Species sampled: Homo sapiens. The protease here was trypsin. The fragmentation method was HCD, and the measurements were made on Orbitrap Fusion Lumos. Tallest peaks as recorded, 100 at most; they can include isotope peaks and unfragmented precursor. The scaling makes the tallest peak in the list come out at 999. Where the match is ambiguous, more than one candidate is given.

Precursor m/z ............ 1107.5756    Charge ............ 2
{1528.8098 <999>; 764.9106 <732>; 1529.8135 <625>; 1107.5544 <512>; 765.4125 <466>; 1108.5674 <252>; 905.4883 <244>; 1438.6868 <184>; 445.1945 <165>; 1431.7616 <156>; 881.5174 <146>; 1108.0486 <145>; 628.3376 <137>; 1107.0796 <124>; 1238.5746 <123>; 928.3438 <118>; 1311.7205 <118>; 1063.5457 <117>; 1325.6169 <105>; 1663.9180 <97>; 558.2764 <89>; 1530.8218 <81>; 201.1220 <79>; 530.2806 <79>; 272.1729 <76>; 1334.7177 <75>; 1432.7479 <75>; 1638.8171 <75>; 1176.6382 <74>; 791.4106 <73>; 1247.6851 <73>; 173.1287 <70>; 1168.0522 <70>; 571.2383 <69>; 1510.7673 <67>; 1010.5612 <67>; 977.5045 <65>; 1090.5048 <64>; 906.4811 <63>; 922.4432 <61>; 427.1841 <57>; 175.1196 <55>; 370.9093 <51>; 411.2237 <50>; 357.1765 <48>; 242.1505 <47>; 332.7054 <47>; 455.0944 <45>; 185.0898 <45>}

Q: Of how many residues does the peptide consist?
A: The peptide is 21 residues long.

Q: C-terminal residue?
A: The residue is arginine (R).

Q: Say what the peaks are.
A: y1 +R = 175.1196 | y8 = 905.4883 | y10 +SA = 1063.5457 | y11 +L = 1176.6382 | y12 +A = 1247.6851 | y13 +S = 1334.7177 | y14 +P = 1431.7616 | y15 +P = 1528.8098 | y15 2+ = 764.9106 | b2 +SI = 201.1220 | b4 +ED = 445.1945 | b5 +L = 558.2764 | y7-NH3 = 791.4106 | b4-H2O = 427.1841 | a2 = 173.1287 | a5 = 530.2806 | int. LQ = 242.1505 | int. DLQ = 357.1765 | y15 2+ M+1 = 765.4125 | y15 M+1 = 1529.8135 | y15 M+2 = 1530.8218

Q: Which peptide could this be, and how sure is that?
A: SIEDLQPPSALSAPFTNSLAR [99%]